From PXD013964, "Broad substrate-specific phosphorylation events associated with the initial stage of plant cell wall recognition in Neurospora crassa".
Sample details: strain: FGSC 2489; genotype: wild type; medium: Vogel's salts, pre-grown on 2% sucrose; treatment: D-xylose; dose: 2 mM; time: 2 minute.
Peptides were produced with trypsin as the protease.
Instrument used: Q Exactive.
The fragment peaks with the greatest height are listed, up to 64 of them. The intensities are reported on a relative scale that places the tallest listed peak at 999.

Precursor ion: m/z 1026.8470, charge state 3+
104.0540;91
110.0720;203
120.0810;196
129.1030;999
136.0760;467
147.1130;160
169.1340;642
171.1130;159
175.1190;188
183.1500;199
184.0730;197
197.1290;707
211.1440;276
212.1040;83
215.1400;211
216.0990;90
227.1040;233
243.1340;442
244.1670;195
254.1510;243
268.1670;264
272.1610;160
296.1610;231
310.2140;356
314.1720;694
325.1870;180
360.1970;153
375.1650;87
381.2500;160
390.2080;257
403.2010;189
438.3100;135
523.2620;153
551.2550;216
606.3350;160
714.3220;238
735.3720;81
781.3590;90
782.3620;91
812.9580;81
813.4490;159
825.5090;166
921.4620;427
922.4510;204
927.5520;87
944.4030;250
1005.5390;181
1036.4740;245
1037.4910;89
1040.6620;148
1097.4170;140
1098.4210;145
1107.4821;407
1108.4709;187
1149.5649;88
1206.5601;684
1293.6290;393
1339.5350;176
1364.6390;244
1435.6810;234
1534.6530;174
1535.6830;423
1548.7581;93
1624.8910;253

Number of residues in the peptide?
Peptide length = 27 residues.

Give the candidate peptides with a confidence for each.
VAQDHYTEYVKPVLAASGLDWEFVQGR
Chance of being right: 99%

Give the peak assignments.
110.0720 is H immonium, 120.0810 is F immonium, 136.0760 is Y immonium, 171.1130 is b2+, 175.1190 is y1+, 216.0990 is internal ASG, 310.2140 is internal PVL, 360.1970 is y3+, 381.2500 is internal PVLA, 523.2620 is a5+, 551.2550 is b5+, 606.3350 is y5+, 714.3220 is b6+, 735.3720 is y6+, 921.4620 is y7+, 944.4030 is b8+, 1036.4740 is y8+, 1107.4821 is b9+, 1149.5649 is y9+, 1206.5601 is b10+, 1293.6290 is y11+, 1364.6390 is y12+, 1435.6810 is y13+, 1548.7581 is y14+

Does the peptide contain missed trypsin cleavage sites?
Count: 0.

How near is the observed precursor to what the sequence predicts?
By calculation the m/z is 1026.8488, which means an error of -1.8 ppm.

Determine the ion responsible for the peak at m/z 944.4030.
m/z: 944.4030 | Ion: b8+ | Description: the first 8 residues (VAQDHYTE), charge 1+

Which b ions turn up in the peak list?
b2, b5, b6, b8, b9 and b10.